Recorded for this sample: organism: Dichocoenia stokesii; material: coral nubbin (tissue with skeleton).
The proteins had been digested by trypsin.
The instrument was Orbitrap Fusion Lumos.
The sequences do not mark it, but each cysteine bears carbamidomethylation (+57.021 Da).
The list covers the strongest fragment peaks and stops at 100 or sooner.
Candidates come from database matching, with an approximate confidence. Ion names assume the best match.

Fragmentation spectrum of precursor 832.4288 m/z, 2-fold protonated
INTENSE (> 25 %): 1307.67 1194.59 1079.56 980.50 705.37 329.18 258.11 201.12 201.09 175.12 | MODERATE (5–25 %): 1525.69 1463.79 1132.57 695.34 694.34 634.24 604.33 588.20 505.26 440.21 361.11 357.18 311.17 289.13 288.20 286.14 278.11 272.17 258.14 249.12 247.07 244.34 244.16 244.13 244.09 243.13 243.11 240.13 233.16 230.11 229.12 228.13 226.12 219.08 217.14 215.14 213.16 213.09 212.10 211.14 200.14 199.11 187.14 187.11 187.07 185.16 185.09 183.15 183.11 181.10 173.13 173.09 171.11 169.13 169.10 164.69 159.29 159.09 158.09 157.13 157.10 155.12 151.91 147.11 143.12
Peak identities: 157.10 int GV; 158.09 y1-NH3; 173.09 a2; 173.13 int TV-CO; 175.12 y1; 183.11 int TV-H2O; 185.16 int VI-CO; 187.07 int EG; 200.14 int VQ-CO; 201.09 b2; 201.12 int TV; 213.16 int VI; 228.13 int VQ; 229.12 int ID; 230.11 a3; 258.11 b3; 286.14 int EGV; 289.13 y2-NH3; 329.18 a4; 357.18 b4; 505.26 y4; 604.33 y5; 705.37 y6; 980.50 y8; 1079.56 y9; 1194.59 y10; 1307.67 y11
Best hit: AEGVIDVFQTVQAMR, 99%
Formula: C72H118N20O23S
Theoretical neutral mass: 1662.8399 Da
Precursor mass error: +1.9 ppm
Intensity explained: 62%
Precursor neutral mass: 1662.843 Da
Order not shown by the fragments: A1-E2, F8-Q9, Q12-M14